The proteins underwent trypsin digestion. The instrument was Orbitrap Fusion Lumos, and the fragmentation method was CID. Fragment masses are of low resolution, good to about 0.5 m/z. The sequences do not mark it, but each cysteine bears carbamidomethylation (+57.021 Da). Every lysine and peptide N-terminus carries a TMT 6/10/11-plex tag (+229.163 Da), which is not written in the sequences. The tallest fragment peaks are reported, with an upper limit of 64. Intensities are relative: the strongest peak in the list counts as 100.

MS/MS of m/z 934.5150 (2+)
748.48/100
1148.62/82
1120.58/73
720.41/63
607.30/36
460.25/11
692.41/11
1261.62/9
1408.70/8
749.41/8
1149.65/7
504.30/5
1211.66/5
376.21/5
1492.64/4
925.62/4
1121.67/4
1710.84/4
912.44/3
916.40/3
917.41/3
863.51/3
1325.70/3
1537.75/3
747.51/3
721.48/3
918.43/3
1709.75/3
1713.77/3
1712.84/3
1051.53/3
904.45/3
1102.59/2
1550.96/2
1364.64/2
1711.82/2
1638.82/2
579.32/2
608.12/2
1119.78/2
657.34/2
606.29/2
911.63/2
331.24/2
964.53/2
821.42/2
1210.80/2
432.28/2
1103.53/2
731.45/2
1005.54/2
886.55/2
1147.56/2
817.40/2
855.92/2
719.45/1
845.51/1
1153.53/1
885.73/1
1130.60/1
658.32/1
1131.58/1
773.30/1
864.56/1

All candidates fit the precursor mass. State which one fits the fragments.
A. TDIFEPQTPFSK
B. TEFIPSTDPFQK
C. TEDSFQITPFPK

B, which is TEFIPSTDPFQK.

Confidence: 99%
Labelled peaks: 376.21 (y1), 504.30 (y2), 748.48 (y4), 863.51 (y5), 1051.53 (y7), 1148.62 (y8), 1261.62 (y9), 1408.70 (y10), 1537.75 (y11), 460.25 (b2), 607.30 (b3), 720.41 (b4), 817.40 (b5), 904.45 (b6), 1005.54 (b7), 1120.58 (b8), 1364.64 (b10), 1492.64 (b11), 1130.60 (y8-H2O), 1102.59 (b8-H2O), 432.28 (a2), 579.32 (a3), 692.41 (a4), 925.62 (prec-H2O^2), 608.12 (b3 iso1), 721.48 (b4 iso1), 749.41 (y4 iso1), 864.56 (y5 iso1), 1121.67 (b8 iso1), 1149.65 (y8 iso1)